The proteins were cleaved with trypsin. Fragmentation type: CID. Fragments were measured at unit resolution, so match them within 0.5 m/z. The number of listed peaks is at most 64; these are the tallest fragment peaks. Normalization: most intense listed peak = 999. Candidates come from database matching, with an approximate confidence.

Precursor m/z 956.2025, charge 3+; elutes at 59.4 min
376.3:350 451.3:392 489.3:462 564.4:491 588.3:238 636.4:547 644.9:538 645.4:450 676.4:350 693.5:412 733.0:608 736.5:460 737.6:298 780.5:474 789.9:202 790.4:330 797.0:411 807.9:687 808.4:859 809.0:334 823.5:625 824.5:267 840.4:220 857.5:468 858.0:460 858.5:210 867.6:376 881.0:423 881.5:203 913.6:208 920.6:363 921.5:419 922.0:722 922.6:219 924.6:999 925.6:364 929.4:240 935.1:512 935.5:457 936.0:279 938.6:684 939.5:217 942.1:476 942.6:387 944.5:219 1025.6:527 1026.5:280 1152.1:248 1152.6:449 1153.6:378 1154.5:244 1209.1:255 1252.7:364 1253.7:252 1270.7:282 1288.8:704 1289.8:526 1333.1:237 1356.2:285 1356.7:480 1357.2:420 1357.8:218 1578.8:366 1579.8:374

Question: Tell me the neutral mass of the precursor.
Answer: 2865.586 Da, obtained as 3 × (m/z − 1.00728).

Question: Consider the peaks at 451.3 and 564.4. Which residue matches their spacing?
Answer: The difference is 113.1, which corresponds to leucine or isoleucine (L/I), residue mass 113.1.

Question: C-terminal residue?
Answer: K, that is, lysine.

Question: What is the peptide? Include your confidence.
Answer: [TMTpro]-K[TMTpro]YSSTLPNDVQTTSGDLK[TMTpro]
Estimated confidence: 99%

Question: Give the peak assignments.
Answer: y1 451.3, y2 564.4, b5++ 588.3, b6++ 644.9, b7++ 693.5, y4 736.5, y12++ 790.4, b9++ 808.4, y5 823.5, y5 isotope 824.5, b10++ 857.5, b11++ 922.0, y6 924.6, y6 isotope 925.6, y7 1025.6, y7 isotope 1026.5, b16++ 1152.6, y8 1153.6, y8 isotope 1154.5, b17++ 1209.1, y9 1252.7, y9 isotope 1253.7, b6-H2O 1270.7, b6 1288.8, b6 isotope 1289.8, y12 1578.8, y12 isotope 1579.8

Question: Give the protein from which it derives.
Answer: Mitochondrial nucleoid-associated protein 1 (MTNAP1, Q9BSJ5), residues 188 to 205.

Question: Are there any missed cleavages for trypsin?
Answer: The count is 1, after K1.

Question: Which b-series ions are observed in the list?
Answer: b5, b6, b7, b9, b10, b11, b16 and b17.

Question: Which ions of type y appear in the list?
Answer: y1, y2, y4, y5, y6, y7, y8, y9 and y12.